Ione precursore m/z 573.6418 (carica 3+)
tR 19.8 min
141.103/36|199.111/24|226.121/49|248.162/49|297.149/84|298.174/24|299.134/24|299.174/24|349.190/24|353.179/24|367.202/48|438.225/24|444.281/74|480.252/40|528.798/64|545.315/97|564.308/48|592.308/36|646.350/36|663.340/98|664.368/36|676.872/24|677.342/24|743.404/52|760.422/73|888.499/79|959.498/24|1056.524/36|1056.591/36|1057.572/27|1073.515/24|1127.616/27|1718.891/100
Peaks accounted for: [(663.340, "b7"), (444.281, "y4"), (760.422, "y7"), (528.798, "y10^2+"), (743.404, "y7-17"), (226.121, "internal-PQ"), (248.162, "y2"), (367.202, "b4"), (564.308, "y11^2+"), (480.252, "y9^2+"), (141.103, "a2"), (592.308, "b6"), (1056.524, "b11-17"), (1127.616, "y11"), (959.498, "b10"), (199.111, "internal-PT"), (349.190, "b4-18"), (676.872, "y13^2+")]
Peptide call: PAPTPQAPAQNTTPVTK 0.90
Modifications: none
Chemical formula: C75H123N21O25
Monoisotopic mass: 1717.8999 Da
Precursor error: +2.1 ppm
Share of listed intensity explained: 55%
Backbone bonds with an ion: 7 of 16
Order not fixed by the main ion series: P1-T4, P5-Q6, A9-Q10, N11-T13, P14-V15, T16-K17

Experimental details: A mycobacterial DNA-binding protein with a long lysine-rich intrinsically disordered region was analysed for post-translational modifications by limited trypsin proteolysis. The native mycobacterial protein was compared with a recombinant version expressed in E. coli, which lacked the lysine methylation. The enzyme used for digestion was trypsin. The peptides were measured on TripleTOF 5600.